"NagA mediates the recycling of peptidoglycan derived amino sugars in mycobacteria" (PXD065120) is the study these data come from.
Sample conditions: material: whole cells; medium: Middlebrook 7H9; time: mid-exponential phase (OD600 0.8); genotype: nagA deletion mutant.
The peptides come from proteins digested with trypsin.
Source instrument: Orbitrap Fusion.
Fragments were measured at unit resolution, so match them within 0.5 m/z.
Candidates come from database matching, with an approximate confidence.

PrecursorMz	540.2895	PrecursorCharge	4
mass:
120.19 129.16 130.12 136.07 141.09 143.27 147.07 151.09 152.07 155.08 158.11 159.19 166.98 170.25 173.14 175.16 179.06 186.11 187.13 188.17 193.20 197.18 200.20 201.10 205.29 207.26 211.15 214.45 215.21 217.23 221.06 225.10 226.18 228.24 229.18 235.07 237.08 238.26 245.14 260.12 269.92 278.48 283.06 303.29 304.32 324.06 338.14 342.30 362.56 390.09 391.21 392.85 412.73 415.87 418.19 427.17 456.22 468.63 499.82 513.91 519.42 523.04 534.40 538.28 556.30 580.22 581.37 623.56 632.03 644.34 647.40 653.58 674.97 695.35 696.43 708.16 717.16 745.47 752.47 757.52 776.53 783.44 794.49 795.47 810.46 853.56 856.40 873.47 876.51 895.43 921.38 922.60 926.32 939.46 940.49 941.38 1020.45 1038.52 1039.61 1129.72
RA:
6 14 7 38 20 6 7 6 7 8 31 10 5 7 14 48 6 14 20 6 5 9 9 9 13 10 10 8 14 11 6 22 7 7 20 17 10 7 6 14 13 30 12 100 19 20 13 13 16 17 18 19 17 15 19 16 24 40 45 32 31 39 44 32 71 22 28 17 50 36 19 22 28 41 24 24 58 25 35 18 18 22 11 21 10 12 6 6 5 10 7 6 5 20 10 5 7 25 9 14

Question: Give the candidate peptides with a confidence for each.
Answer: QRGITINISHVEYQTDKR 0.99

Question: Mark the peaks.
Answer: y1 at 175.16 | y2 at 303.29 | y2 2+ at 152.07 | y3 at 418.19 | y4 at 519.42 | y5 at 647.40 | y6 at 810.46 | y7 at 939.46 | y8 at 1038.52 | y10 2+ at 632.03 | y12 2+ at 745.47 | b3 at 342.30 | b4 2+ at 228.24 | b5 at 556.30 | b7 at 783.44 | b12 2+ at 674.97 | y1-NH3 at 158.11 | y8-H2O at 1020.45 | imm(Y) at 136.07 | y7 isotope at 940.49 | y8 isotope at 1039.61